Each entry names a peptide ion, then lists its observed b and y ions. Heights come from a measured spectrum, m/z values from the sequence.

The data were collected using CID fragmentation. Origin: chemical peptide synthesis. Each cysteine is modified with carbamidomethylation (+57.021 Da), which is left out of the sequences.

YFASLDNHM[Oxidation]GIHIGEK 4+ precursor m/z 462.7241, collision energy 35
m/z=147.113 abundance=35 ann=y(1); m/z=195.111 abundance=3 ann=y(5)+++; m/z=223.634 abundance=11 ann=y(4)++; m/z=276.155 abundance=5 ann=y(2); m/z=292.164 abundance=36 ann=y(5)++;
m/z=311.139 abundance=999 ann=b(2); m/z=333.177 abundance=32 ann=y(3); m/z=346.511 abundance=29 ann=y(9)+++; m/z=348.706 abundance=15 ann=y(6)++; m/z=382.176 abundance=131 ann=b(3);
m/z=384.526 abundance=703 ann=y(10)+++; m/z=422.868 abundance=91 ann=y(11)+++; m/z=446.261 abundance=65 ann=y(4); m/z=450.734 abundance=182 ann=y(8)++; m/z=460.563 abundance=1 ann=y(12)+++;
m/z=469.208 abundance=14 ann=b(4); m/z=474.714 abundance=9 ann=b(8)++; m/z=489.573 abundance=955 ann=y(13)+++; m/z=519.263 abundance=41 ann=y(9)++; m/z=524.914 abundance=12 ann=b(14)+++;
m/z=548.232 abundance=10 ann=b(9)++; m/z=567.928 abundance=105 ann=b(15)+++; m/z=576.285 abundance=206 ann=y(10)++; m/z=576.743 abundance=78 ann=b(10)++; m/z=582.292 abundance=16 ann=b(5);
m/z=583.320 abundance=73 ann=y(5); m/z=633.798 abundance=344 ann=y(11)++; m/z=690.340 abundance=407 ann=y(12)++; m/z=696.404 abundance=173 ann=y(6); m/z=697.319 abundance=85 ann=b(6);
m/z=701.814 abundance=39 ann=b(12)++; m/z=733.856 abundance=329 ann=y(13)++; m/z=753.425 abundance=6 ann=y(7); m/z=769.375 abundance=52 ann=y(14)++; m/z=811.362 abundance=12 ann=b(7);
m/z=900.461 abundance=2 ann=y(8)

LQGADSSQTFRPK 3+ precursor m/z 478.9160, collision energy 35
m/z=147.113 abundance=2 ann=y(1); m/z=200.637 abundance=1 ann=y(3)++; m/z=242.150 abundance=165 ann=b(2); m/z=244.166 abundance=14 ann=y(2); m/z=274.171 abundance=3 ann=y(4)++;
m/z=299.171 abundance=9 ann=b(3); m/z=324.695 abundance=7 ann=y(5)++; m/z=370.208 abundance=7 ann=b(4); m/z=388.724 abundance=14 ann=y(6)++; m/z=400.267 abundance=11 ann=y(3);
m/z=432.240 abundance=11 ann=y(7)++; m/z=475.756 abundance=1 ann=y(8)++; m/z=485.235 abundance=3 ann=b(5); m/z=533.270 abundance=33 ann=y(9)++; m/z=547.335 abundance=17 ann=y(4);
m/z=568.788 abundance=23 ann=y(10)++; m/z=572.267 abundance=6 ann=b(6); m/z=597.299 abundance=999 ann=y(11)++; m/z=644.818 abundance=11 ann=b(12)++; m/z=648.383 abundance=25 ann=y(5);
m/z=659.299 abundance=4 ann=b(7); m/z=661.328 abundance=182 ann=y(12)++; m/z=776.441 abundance=5 ann=y(6); m/z=787.358 abundance=4 ann=b(8); m/z=863.473 abundance=1 ann=y(7);
m/z=888.406 abundance=1 ann=b(9); m/z=950.505 abundance=10 ann=y(8); m/z=1065.532 abundance=1 ann=y(9); m/z=1193.591 abundance=1 ann=y(11)

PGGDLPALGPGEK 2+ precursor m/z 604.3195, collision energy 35
m/z=212.103 abundance=26 ann=b(3); m/z=276.155 abundance=4 ann=y(2); m/z=327.130 abundance=264 ann=b(4); m/z=333.177 abundance=6 ann=y(3); m/z=384.716 abundance=4 ann=y(8)++;
m/z=430.230 abundance=68 ann=y(4); m/z=440.214 abundance=250 ann=b(5); m/z=441.258 abundance=43 ann=y(9)++; m/z=487.251 abundance=220 ann=y(5); m/z=527.282 abundance=3 ann=y(11)++;
m/z=537.267 abundance=16 ann=b(6); m/z=555.793 abundance=4 ann=y(12)++; m/z=600.335 abundance=14 ann=y(6); m/z=608.304 abundance=9 ann=b(7); m/z=671.372 abundance=40 ann=y(7);
m/z=721.388 abundance=97 ann=b(8); m/z=768.425 abundance=999 ann=y(8); m/z=778.409 abundance=22 ann=b(9); m/z=875.462 abundance=3 ann=b(10); m/z=881.509 abundance=270 ann=y(9);
m/z=932.484 abundance=4 ann=b(11); m/z=996.536 abundance=21 ann=y(10); m/z=1053.557 abundance=64 ann=y(11); m/z=1061.526 abundance=33 ann=b(12); m/z=1110.579 abundance=101 ann=y(12)

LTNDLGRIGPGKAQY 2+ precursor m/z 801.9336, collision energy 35
m/z=310.140 abundance=45 ann=y(2); m/z=329.182 abundance=13 ann=b(3); m/z=360.687 abundance=6 ann=y(7)++; m/z=381.177 abundance=46 ann=y(3); m/z=385.711 abundance=1 ann=b(7)++;
m/z=417.229 abundance=31 ann=y(8)++; m/z=442.253 abundance=9 ann=b(8)++; m/z=444.209 abundance=206 ann=b(4); m/z=470.764 abundance=4 ann=b(9)++; m/z=495.280 abundance=12 ann=y(9)++;
m/z=509.272 abundance=63 ann=y(4); m/z=519.291 abundance=5 ann=b(10)++; m/z=523.791 abundance=21 ann=y(10)++; m/z=547.801 abundance=23 ann=b(11)++; m/z=557.293 abundance=66 ann=b(5);
m/z=566.293 abundance=33 ann=y(5); m/z=580.333 abundance=465 ann=y(11)++; m/z=611.849 abundance=59 ann=b(12)++; m/z=614.314 abundance=17 ann=b(6); m/z=637.846 abundance=76 ann=y(12)++;
m/z=647.367 abundance=457 ann=b(13)++; m/z=663.346 abundance=394 ann=y(6); m/z=694.868 abundance=328 ann=y(13)++; m/z=711.397 abundance=999 ann=b(14)++; m/z=720.367 abundance=877 ann=y(7);
m/z=745.392 abundance=263 ann=y(14)++; m/z=770.416 abundance=590 ann=b(7); m/z=833.452 abundance=188 ann=y(8); m/z=883.500 abundance=880 ann=b(8); m/z=940.521 abundance=782 ann=b(9);
m/z=989.553 abundance=118 ann=y(9); m/z=1037.574 abundance=46 ann=b(10); m/z=1046.574 abundance=577 ann=y(10); m/z=1094.595 abundance=189 ann=b(11); m/z=1159.658 abundance=382 ann=y(11);
m/z=1222.690 abundance=483 ann=b(12); m/z=1274.685 abundance=51 ann=y(12); m/z=1293.727 abundance=260 ann=b(13); m/z=1388.728 abundance=61 ann=y(13); m/z=1421.786 abundance=1 ann=b(14)

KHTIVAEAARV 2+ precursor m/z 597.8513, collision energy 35
m/z=266.161 abundance=34 ann=b(2); m/z=273.156 abundance=1 ann=y(5)++; m/z=274.187 abundance=4 ann=y(2); m/z=290.184 abundance=6 ann=b(5)++; m/z=345.224 abundance=7 ann=y(3);
m/z=358.208 abundance=1 ann=y(7)++; m/z=367.209 abundance=11 ann=b(3); m/z=416.262 abundance=34 ann=y(4); m/z=461.261 abundance=1 ann=b(9)++; m/z=465.274 abundance=4 ann=y(9)++;
m/z=480.293 abundance=24 ann=b(4); m/z=533.804 abundance=999 ann=y(10)++; m/z=539.312 abundance=107 ann=b(10)++; m/z=545.304 abundance=42 ann=y(5); m/z=579.361 abundance=127 ann=b(5);
m/z=616.341 abundance=71 ann=y(6); m/z=650.398 abundance=11 ann=b(6); m/z=715.410 abundance=93 ann=y(7); m/z=779.441 abundance=21 ann=b(7); m/z=828.494 abundance=118 ann=y(8);
m/z=850.478 abundance=6 ann=b(8); m/z=921.515 abundance=7 ann=b(9); m/z=929.541 abundance=231 ann=y(9); m/z=1066.600 abundance=47 ann=y(10); m/z=1077.616 abundance=1 ann=b(10)

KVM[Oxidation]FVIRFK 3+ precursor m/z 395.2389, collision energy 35
m/z=114.589 abundance=1 ann=b(2)++; m/z=147.113 abundance=52 ann=y(1); m/z=188.107 abundance=13 ann=b(3)++; m/z=225.645 abundance=5 ann=y(3)++; m/z=228.171 abundance=11 ann=b(2);
m/z=261.641 abundance=7 ann=b(4)++; m/z=282.187 abundance=126 ann=y(4)++; m/z=294.181 abundance=44 ann=y(2); m/z=311.175 abundance=37 ann=b(5)++; m/z=331.721 abundance=38 ann=y(5)++;
m/z=367.717 abundance=18 ann=b(6)++; m/z=375.206 abundance=81 ann=b(3); m/z=405.255 abundance=72 ann=y(6)++; m/z=445.768 abundance=109 ann=b(7)++; m/z=450.282 abundance=185 ann=y(3);
m/z=478.773 abundance=432 ann=y(7)++; m/z=519.302 abundance=312 ann=b(8)++; m/z=522.274 abundance=306 ann=b(4); m/z=528.307 abundance=999 ann=y(8)++; m/z=563.366 abundance=685 ann=y(4);
m/z=621.343 abundance=87 ann=b(5); m/z=662.435 abundance=45 ann=y(5); m/z=734.427 abundance=2 ann=b(6); m/z=809.503 abundance=65 ann=y(6); m/z=890.528 abundance=1 ann=b(7);
m/z=956.539 abundance=1 ann=y(7)

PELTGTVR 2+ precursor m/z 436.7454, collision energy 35
m/z=175.119 abundance=99 ann=y(1); m/z=227.103 abundance=441 ann=b(2); m/z=267.156 abundance=7 ann=y(5)++; m/z=274.187 abundance=25 ann=y(2); m/z=323.698 abundance=20 ann=y(6)++;
m/z=340.187 abundance=185 ann=b(3); m/z=375.235 abundance=33 ann=y(3); m/z=388.219 abundance=29 ann=y(7)++; m/z=432.257 abundance=106 ann=y(4); m/z=441.234 abundance=3 ann=b(4);
m/z=498.256 abundance=14 ann=b(5); m/z=533.304 abundance=436 ann=y(5); m/z=599.304 abundance=13 ann=b(6); m/z=646.388 abundance=999 ann=y(6); m/z=698.372 abundance=34 ann=b(7);
m/z=775.431 abundance=182 ann=y(7)

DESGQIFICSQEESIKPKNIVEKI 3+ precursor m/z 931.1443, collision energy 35
m/z=260.197 abundance=1 ann=y(2); m/z=301.200 abundance=1 ann=y(5)++; m/z=332.109 abundance=7 ann=b(3); m/z=358.221 abundance=6 ann=y(6)++; m/z=389.130 abundance=10 ann=b(4);
m/z=389.239 abundance=10 ann=y(3); m/z=422.269 abundance=1 ann=y(7)++; m/z=470.795 abundance=5 ann=y(8)++; m/z=488.308 abundance=6 ann=y(4); m/z=517.189 abundance=35 ann=b(5);
m/z=534.842 abundance=19 ann=y(9)++; m/z=591.384 abundance=1 ann=y(10)++; m/z=601.392 abundance=4 ann=y(5); m/z=630.273 abundance=61 ann=b(6); m/z=634.900 abundance=15 ann=y(11)++;
m/z=699.422 abundance=12 ann=y(12)++; m/z=715.435 abundance=11 ann=y(6); m/z=763.943 abundance=11 ann=y(13)++; m/z=777.341 abundance=35 ann=b(7); m/z=827.972 abundance=8 ann=y(14)++;
m/z=871.488 abundance=81 ann=y(15)++; m/z=890.425 abundance=37 ann=b(8); m/z=940.583 abundance=34 ann=y(8); m/z=951.504 abundance=294 ann=y(16)++; m/z=1008.046 abundance=353 ann=y(17)++;
m/z=1050.456 abundance=10 ann=b(9); m/z=1068.678 abundance=16 ann=y(9); m/z=1081.580 abundance=999 ann=y(18)++; m/z=1138.122 abundance=440 ann=y(19)++; m/z=1152.562 abundance=4 ann=b(20)++;
m/z=1181.762 abundance=5 ann=y(10); m/z=1202.097 abundance=58 ann=b(21)++; m/z=1202.151 abundance=58 ann=y(20)++; m/z=1230.662 abundance=85 ann=y(21)++; m/z=1265.547 abundance=8 ann=b(11);
m/z=1266.618 abundance=18 ann=b(22)++; m/z=1268.794 abundance=7 ann=y(11); m/z=1274.178 abundance=103 ann=y(22)++; m/z=1330.665 abundance=4 ann=b(23)++; m/z=1338.699 abundance=1 ann=y(23)++;
m/z=1394.589 abundance=3 ann=b(12); m/z=1397.836 abundance=4 ann=y(12); m/z=1523.632 abundance=2 ann=b(13); m/z=1526.879 abundance=1 ann=y(13); m/z=1610.664 abundance=1 ann=b(14);
m/z=1654.937 abundance=1 ann=y(14); m/z=1723.748 abundance=2 ann=b(15); m/z=1741.969 abundance=1 ann=y(15); m/z=1851.843 abundance=1 ann=b(16); m/z=1902.000 abundance=1 ann=y(16)

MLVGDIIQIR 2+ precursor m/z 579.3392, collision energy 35
m/z=175.119 abundance=28 ann=y(1); m/z=245.132 abundance=397 ann=b(2); m/z=288.203 abundance=116 ann=y(2); m/z=344.200 abundance=210 ann=b(3); m/z=379.232 abundance=3 ann=y(6)++;
m/z=401.222 abundance=41 ann=b(4); m/z=407.743 abundance=2 ann=y(7)++; m/z=416.262 abundance=287 ann=y(3); m/z=457.277 abundance=371 ann=y(8)++; m/z=513.819 abundance=97 ann=y(9)++;
m/z=516.249 abundance=102 ann=b(5); m/z=529.346 abundance=423 ann=y(4); m/z=629.333 abundance=212 ann=b(6); m/z=642.430 abundance=163 ann=y(5); m/z=742.417 abundance=152 ann=b(7);
m/z=757.457 abundance=166 ann=y(6); m/z=814.478 abundance=890 ann=y(7); m/z=870.475 abundance=86 ann=b(8); m/z=913.547 abundance=999 ann=y(8); m/z=983.559 abundance=91 ann=b(9);
m/z=1026.631 abundance=42 ann=y(9)